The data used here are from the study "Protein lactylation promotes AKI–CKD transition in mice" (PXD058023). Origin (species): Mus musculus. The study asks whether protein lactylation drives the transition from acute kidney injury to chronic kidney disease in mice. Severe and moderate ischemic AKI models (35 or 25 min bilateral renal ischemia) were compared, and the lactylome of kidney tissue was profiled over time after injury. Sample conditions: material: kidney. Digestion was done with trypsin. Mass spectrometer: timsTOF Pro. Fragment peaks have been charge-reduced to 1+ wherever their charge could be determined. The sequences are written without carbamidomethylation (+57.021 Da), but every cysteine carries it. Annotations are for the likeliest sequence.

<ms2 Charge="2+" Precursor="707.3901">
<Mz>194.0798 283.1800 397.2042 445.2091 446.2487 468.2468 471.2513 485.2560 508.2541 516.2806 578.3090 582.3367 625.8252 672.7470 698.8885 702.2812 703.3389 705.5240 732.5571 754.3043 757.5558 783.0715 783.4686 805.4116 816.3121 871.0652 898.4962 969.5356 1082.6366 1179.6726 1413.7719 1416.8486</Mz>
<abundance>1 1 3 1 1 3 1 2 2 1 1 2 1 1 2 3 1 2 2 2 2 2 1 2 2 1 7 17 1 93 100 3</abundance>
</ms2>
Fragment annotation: 783.4686: y6+; 898.4962: y7+; 969.5356: y8+; 1179.6726: y10+; 516.2806: b5+; 625.8252: b11-NH3++; 1413.7719: prec+; 468.2468: internal-PLADA
Peptide candidates:
* AYPLADAHLTK[hydroxyisobutyryl]K: 20%
* AYPLADAHLTKK[hydroxyisobutyryl]: 15%
The doubt is over which residue is modified.
Measured neutral mass: 1412.766 Da